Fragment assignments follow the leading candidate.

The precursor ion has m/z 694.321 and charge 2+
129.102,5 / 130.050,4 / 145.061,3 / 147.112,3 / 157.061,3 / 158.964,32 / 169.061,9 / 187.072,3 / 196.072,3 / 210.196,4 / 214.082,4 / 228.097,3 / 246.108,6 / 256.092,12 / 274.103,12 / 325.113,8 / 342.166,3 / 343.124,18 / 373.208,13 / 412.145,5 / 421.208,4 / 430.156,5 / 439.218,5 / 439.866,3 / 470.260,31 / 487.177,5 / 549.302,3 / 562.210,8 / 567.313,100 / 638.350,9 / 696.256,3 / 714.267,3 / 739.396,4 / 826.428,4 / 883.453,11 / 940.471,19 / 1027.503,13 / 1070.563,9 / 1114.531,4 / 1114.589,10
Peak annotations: 147.112 y1 +K, 373.208 y3 +PE, 470.260 y4 +P, 567.313 y5 +P, 638.350 y6 +A, 739.396 y7 +T, 826.428 y8 +S, 883.453 y9 +G, 940.471 y10 +G, 1027.503 y11 +S, 1114.531 y12 +S, 130.050 b1 +[Acetyl]-S, 187.072 b2 +G, 274.103 b3 +S, 562.210 b7, 129.102 y1-H2O, 549.302 y5-H2O, 169.061 b2-H2O, 256.092 b3-H2O, 343.124 b4-H2O, 430.156 b5-H2O, 487.177 b6-H2O, 246.108 a3, 145.061 internal GS, 421.208 internal PPPE
Candidate: [Acetyl]-SGSSSGGSTAPPPEK (confidence 99%)
Modified residues: acetylation on the N-terminus
Monoisotopic mass: 1386.6263 Da
Bonds covered: 13 of 14
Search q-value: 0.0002
Observed mass: 1386.627 Da

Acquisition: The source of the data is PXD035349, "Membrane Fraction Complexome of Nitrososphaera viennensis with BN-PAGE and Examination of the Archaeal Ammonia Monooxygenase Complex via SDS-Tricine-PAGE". The sample originates from Nitrososphaera viennensis EN76. Recorded for this sample: strain: EN76; material: membrane fraction; medium: freshwater medium with ammonium chloride and pyruvate; setting: continuous bioreactor culture; extract: n-dodecyl-beta-D-maltoside solubilised membrane proteins, gel bands. Digested with trypsin. Data acquired on Q Exactive HF. Charge deconvolution was applied to those fragments whose charge was readable.